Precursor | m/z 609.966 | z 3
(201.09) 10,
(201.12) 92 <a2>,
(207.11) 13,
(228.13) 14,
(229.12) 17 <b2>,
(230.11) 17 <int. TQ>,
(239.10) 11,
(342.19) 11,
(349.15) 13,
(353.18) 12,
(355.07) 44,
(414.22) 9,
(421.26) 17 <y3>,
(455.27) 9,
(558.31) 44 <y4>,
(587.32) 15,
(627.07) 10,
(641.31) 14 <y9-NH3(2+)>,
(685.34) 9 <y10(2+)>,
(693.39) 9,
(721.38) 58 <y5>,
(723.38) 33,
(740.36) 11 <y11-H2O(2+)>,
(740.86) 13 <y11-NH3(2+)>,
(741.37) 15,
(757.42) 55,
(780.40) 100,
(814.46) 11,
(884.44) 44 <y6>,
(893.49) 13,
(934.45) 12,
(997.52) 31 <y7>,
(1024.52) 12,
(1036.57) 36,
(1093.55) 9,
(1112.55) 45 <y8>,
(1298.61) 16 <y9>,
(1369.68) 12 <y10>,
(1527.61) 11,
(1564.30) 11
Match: DLTQAWDLYYHVFR isolated at M+1
Probability correct: 0.70
Competing matches: DLTQ(+0.98)AWDLYYHVFR, 0.20
From protein: Serine/threonine-protein kinase mTOR (MTOR, P42345)
Protein positions: 2096-2109

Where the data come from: Source species: Homo sapiens. Conditions of this sample: material: cell lysate tryptic digest; method: 1D RP UHPLC-MS/MS, 600 min gradient. Digested with trypsin. The fragmentation method was HCD.